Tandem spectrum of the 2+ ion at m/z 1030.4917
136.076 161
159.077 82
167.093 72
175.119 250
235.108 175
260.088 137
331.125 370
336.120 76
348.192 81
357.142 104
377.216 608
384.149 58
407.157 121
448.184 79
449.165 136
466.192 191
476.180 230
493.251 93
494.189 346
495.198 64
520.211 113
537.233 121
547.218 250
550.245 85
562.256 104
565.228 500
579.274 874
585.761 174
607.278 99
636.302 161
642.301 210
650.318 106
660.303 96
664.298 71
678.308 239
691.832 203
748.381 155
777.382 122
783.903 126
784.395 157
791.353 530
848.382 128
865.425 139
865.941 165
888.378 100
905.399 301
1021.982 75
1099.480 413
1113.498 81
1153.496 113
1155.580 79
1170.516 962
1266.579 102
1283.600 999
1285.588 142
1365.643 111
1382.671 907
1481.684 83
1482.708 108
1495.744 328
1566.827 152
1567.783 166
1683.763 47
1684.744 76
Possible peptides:
1. ASGDYAIVIAH[Carbamidomethyl]NPDSDTTR [90%]
Modifications: carbamidomethylation on H11; Elemental formula: C86H134N26O33; Matched intensity: 83%; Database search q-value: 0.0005; Source protein: Large ribosomal subunit protein uL2z (RPL8A, P46286); Position in protein: 129-147; Order taken from the database: A1-S2, G3-D4, P13-D14, S15-D16
Fragment matches: 175.12 = y1 | 377.22 = y3 | 579.27 = y5 | 791.35 = y7 | 905.40 = y8 | 1099.48 = y9 | 550.25 = y9 2+ | 1170.52 = y10 | 585.76 = y10 2+ | 1283.60 = y11 | 642.30 = y11 2+ | 1382.67 = y12 | 691.83 = y12 2+ | 1495.74 = y13 | 748.38 = y13 2+ | 783.90 = y14 2+ | 865.43 = y15 2+ | 159.08 = b2 | 331.13 = b4 | 494.19 = b5 | 565.23 = b6 | 678.31 = b7 | 777.38 = b8 | 1155.58 = b11 | 1683.76 = b16 | 888.38 = y8-NH3 | 1153.50 = y10-NH3 | 1266.58 = y11-NH3 | 1365.64 = y12-NH3 | 476.18 = b5-H2O | 547.22 = b6-H2O | 660.30 = b7-H2O | 466.19 = a5 | 537.23 = a6 | 650.32 = a7 | 1021.98 = precursor-NH3 2+ | 235.11 = YA internal | 260.09 = SGD internal | 336.12 = GDY internal | 348.19 = YAI internal | 407.16 = GDYA internal | 493.25 = IAH[Carbamidomethyl]N internal | 136.08 = immonium Y

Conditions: The sample was prepared from Arabidopsis thaliana. The study profiles proteins interacting with the receptor kinase FERONIA in Arabidopsis using pupylation-based proximity tagging (PUP-IT) with FLAG-PupE enrichment. Protoplasts transiently expressing FER-PafA (or PafA alone) and seedlings or flowers of an estradiol-inducible PUP-IT FER transgenic line (estradiol versus DMSO) were analysed in triplicate. Conditions of this sample: strain: Col-0; extract: anti-FLAG immunoprecipitation of pupylated proteins. Proteolysis: trypsin. Spectra were recorded on Orbitrap Fusion Lumos using HCD fragmentation.